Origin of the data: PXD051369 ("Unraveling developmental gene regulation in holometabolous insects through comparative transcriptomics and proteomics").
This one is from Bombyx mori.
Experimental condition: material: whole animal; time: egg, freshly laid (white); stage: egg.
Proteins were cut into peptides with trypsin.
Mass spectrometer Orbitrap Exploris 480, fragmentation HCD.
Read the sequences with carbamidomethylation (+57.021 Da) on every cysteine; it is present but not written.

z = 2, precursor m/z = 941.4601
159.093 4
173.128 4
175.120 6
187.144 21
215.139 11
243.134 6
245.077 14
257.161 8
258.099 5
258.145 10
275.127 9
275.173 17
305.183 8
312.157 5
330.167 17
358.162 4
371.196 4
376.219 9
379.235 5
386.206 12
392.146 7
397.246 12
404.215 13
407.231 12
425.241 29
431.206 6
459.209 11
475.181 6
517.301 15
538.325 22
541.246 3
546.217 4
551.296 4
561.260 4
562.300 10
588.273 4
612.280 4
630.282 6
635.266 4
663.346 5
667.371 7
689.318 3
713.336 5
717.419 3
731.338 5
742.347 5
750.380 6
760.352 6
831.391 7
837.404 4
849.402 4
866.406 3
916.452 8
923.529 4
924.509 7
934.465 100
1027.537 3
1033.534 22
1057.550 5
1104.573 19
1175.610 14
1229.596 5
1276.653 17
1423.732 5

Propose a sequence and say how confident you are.
TLDEFTAAVPSSTWATGK 0.90

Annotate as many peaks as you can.
159.093 [immonium W], 187.144 [a(2)], 215.139 [b(2)], 245.077 [internal DE], 305.183 [y(3)], 312.157 [b(3)-H2O], 330.167 [b(3)], 358.162 [internal LDE], 371.196 [internal VPSS], 376.219 [y(4)], 392.146 [internal DEF], 459.209 [b(4)], 562.300 [y(5)], 588.273 [b(5)-H2O], 663.346 [y(6)], 689.318 [b(6)-H2O], 750.380 [y(7)], 760.352 [b(7)-H2O], 831.391 [b(8)-H2O], 849.402 [b(8)], 916.452 [y(9)-H2O], 934.465 [y(9)], 1033.534 [y(10)], 1104.573 [y(11)], 1175.610 [y(12)], 1276.653 [y(13)], 1423.732 [y(14)]

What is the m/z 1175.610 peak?
The peak at m/z 1175.610 belongs to y(12), i.e. the last 12 residues (AAVPSSTWATGK), charge 1+.

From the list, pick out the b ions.
b2, b3, b4 and b8.

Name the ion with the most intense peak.
m/z 934.465 is due to y(9), that is, the last 9 residues (PSSTWATGK), charge 1+.